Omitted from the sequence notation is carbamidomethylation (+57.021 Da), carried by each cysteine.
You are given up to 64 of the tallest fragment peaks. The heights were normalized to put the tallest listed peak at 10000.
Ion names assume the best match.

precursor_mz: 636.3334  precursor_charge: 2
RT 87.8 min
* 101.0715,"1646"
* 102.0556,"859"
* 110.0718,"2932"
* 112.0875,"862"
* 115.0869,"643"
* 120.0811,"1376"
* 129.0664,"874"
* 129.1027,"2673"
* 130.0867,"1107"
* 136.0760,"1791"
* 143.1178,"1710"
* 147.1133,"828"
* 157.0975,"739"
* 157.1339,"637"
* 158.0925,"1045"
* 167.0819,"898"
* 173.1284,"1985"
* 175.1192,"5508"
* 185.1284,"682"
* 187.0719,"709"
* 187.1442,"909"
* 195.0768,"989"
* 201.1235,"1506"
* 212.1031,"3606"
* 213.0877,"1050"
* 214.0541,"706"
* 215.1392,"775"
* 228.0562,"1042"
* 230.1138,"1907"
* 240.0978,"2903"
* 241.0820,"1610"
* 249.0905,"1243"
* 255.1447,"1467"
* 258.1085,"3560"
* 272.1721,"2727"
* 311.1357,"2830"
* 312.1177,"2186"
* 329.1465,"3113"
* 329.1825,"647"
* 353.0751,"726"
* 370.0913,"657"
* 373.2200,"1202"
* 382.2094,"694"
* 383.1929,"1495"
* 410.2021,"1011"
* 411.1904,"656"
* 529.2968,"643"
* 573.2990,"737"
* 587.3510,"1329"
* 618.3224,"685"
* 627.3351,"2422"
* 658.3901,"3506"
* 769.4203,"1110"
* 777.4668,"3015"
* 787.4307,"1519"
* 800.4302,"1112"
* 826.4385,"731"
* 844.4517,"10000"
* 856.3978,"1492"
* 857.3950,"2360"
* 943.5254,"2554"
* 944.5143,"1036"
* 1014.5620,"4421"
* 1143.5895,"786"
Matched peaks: 101.0715 a1, 102.0556 imm. E, 112.0875 imm. R-NH3, 129.1027 int VG-CO, 157.0975 int VG, 158.0925 y1-NH3, 175.1192 y1, 187.0719 int GE, 187.1442 int TL-CO, 215.1392 int TL, 230.1138 a2, 240.0978 b2-H2O, 241.0820 b2-NH3, 255.1447 y2-NH3, 258.1085 b2, 272.1721 y2, 311.1357 b3-H2O, 312.1177 b3-NH3, 329.1465 b3, 373.2200 y3, 410.2021 b4-H2O, 411.1904 b4-NH3, 587.3510 y5, 627.3351 prec-H2O^2, 658.3901 y6, 769.4203 y7-H2O, 787.4307 y7, 826.4385 y8-H2O, 844.4517 y8, 943.5254 y9, 1014.5620 y10
Assignment: QEAVGEATLTPR
Probability correct: 0.99
Chemical formula: C53H90N16O20
Calculated monoisotopic mass: 1270.6517 Da
Error: +0.4 ppm
Backbone bonds with an ion: 9 of 11
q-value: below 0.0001
Protein: Glycoside hydrolase, family 31 (L490_3987, A0ABR4RAW1)
Residues: 6-17
Observed mass: 1270.652 Da

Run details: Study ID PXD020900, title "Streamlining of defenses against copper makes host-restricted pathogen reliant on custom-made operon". The biological source of the sample is Bordetella bronchiseptica. The sample: material: cells; medium: Stainer-Scholte medium. Protein cleavage by trypsin. Acquisition instrument: Q Exactive.